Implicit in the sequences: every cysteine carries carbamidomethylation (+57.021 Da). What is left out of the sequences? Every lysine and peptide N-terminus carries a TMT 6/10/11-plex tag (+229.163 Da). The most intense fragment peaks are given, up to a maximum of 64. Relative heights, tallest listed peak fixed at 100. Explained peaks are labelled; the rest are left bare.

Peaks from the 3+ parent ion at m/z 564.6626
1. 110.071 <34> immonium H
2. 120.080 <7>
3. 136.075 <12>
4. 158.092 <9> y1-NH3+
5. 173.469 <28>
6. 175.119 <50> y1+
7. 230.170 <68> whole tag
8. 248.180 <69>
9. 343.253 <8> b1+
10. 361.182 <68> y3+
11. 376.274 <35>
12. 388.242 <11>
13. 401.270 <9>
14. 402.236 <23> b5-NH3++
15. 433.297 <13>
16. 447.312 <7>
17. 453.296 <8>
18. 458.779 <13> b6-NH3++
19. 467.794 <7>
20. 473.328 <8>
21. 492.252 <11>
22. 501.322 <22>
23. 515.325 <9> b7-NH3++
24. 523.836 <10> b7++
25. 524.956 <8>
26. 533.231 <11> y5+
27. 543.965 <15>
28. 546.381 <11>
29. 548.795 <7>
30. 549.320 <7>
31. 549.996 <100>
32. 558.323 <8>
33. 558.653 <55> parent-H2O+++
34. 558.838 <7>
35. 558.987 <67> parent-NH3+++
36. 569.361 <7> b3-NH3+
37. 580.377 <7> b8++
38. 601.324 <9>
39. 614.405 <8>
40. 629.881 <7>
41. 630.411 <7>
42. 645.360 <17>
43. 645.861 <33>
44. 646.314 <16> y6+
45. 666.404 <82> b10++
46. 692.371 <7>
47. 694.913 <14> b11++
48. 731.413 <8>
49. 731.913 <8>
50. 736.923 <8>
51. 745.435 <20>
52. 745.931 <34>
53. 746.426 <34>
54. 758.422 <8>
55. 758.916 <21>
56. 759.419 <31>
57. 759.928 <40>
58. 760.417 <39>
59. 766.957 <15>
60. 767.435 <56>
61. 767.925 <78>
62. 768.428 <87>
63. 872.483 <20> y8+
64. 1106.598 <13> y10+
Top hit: LSRPHLLLGDGER - 99%
Calculated mass: 1690.9681 Da; Mass error: -1.3 ppm; Bond coverage: 8 of 12; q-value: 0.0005; Organism: Chaetomium thermophilum

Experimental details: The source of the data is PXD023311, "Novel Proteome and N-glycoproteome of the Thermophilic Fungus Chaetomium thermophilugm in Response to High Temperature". Source organism: Thermochaetoides thermophila. Experimental condition: strain: CGMCC 3.17990; material: mycelium; medium: CCM medium; time: 3 days growth; temperature: 30, 50 and 55 °C mixed in one TMT set; fraction: 16. enzyme=trypsin. Spectra were recorded on Q Exactive Plus using HCD fragmentation.